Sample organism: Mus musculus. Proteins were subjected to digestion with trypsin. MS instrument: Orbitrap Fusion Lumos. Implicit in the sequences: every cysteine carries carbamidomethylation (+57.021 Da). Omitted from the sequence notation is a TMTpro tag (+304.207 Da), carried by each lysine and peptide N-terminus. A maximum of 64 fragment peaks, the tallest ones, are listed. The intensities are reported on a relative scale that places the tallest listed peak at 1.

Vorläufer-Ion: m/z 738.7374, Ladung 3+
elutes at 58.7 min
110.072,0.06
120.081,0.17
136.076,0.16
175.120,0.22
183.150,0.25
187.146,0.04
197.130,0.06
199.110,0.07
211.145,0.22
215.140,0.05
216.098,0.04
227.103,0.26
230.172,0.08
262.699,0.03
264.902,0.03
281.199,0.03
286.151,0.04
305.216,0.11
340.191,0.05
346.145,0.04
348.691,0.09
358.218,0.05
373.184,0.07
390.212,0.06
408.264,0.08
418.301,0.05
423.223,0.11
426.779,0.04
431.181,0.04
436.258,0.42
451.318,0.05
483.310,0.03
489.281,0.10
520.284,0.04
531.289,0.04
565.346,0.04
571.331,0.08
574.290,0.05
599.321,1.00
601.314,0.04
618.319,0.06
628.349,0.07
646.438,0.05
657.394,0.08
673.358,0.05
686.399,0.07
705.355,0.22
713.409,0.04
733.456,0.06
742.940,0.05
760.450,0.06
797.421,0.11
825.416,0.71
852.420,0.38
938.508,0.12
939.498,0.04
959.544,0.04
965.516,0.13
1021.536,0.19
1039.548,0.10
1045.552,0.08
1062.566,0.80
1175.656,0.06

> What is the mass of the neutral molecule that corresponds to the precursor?
With 1.00728 as the proton mass, (m/z − 1.00728) × 3 = 2213.190 Da.

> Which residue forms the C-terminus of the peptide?
R, arginine.

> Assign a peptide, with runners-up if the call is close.
  MYPELTLPLFSEVSQR 0.99

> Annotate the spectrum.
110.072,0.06 unknown
120.081,0.17 imm. F
136.076,0.16 imm. Y
175.120,0.22 y1
183.150,0.25 int LP-28
187.146,0.04 int LT-28
197.130,0.06 int LT-18
199.110,0.07 int PE-28
211.145,0.22 int LP
215.140,0.05 int LT
216.098,0.04 int SQ
227.103,0.26 int PE
230.172,0.08 unknown
262.699,0.03 unknown
264.902,0.03 unknown
281.199,0.03 unknown
286.151,0.04 y2-17
305.216,0.11 tag ion
340.191,0.05 int PEL
346.145,0.04 unknown
348.691,0.09 unknown
358.218,0.05 unknown
373.184,0.07 y3-17
390.212,0.06 y3
408.264,0.08 a1
418.301,0.05 unknown
423.223,0.11 unknown
426.779,0.04 unknown
431.181,0.04 unknown
436.258,0.42 b1
451.318,0.05 unknown
483.310,0.03 unknown
489.281,0.10 y4
520.284,0.04 unknown
531.289,0.04 unknown
565.346,0.04 unknown
571.331,0.08 a2
574.290,0.05 int PLFSE
599.321,1.00 b2
601.314,0.04 unknown
618.319,0.06 y5
628.349,0.07 unknown
646.438,0.05 unknown
657.394,0.08 unknown
673.358,0.05 int PLFSEV
686.399,0.07 y12-18(2+)
705.355,0.22 y6
713.409,0.04 unknown
733.456,0.06 unknown
742.940,0.05 unknown
760.450,0.06 unknown
797.421,0.11 a4
825.416,0.71 b4
852.420,0.38 y7
938.508,0.12 b5
939.498,0.04 unknown
959.544,0.04 unknown
965.516,0.13 y8
1021.536,0.19 b6-18
1039.548,0.10 b6
1045.552,0.08 y9-17
1062.566,0.80 y9
1175.656,0.06 y10

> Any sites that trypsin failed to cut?
None present.